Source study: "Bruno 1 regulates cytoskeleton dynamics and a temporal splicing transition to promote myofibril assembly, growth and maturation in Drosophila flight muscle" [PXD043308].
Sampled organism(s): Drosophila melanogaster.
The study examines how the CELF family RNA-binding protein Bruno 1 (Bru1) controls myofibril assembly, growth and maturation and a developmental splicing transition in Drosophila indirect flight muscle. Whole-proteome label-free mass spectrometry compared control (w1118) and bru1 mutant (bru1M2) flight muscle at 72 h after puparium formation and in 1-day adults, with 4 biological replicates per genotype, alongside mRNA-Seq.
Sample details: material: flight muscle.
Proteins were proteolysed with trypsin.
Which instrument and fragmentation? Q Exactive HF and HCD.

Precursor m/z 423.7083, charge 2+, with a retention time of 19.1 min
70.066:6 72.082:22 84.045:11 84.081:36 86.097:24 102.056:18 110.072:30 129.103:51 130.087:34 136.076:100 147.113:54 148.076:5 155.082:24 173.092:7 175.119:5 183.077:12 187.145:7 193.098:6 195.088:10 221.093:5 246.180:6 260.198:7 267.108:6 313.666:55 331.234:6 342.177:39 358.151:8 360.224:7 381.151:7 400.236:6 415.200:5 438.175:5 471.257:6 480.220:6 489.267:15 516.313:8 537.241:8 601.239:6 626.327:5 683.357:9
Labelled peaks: V immonium (72.082); E-H2O immonium (84.045); K-NH3 immonium (84.081); E immonium (102.056); H immonium (110.072); y(1)-H2O+ (129.103); y(1)-NH3+ (130.087); Y immonium (136.076); y(1)+ (147.113); a(2)+ (193.098); internal-GH (195.088); b(2)+ (221.093); y(2)+ (246.180); internal-HE (267.108); y(5)++ (313.666); y(6)++ (342.177); b(3)+ (358.151); y(3)+ (360.224); internal-HEN (381.151); prec-NH3++ (415.200); internal-GHEN (438.175); y(4)-H2O+ (471.257); internal-HENV (480.220); y(4)+ (489.267); b(5)+ (601.239); y(5)+ (626.327)
Assignment: YGHENVK
Certainty: confident
Molecular formula: C37H55N11O12
Calculated mass: 845.4032 Da
Precursor error: -1.3 ppm
Matched intensity: 80%
Taxon: Drosophila melanogaster
Measured neutral mass: 845.402 Da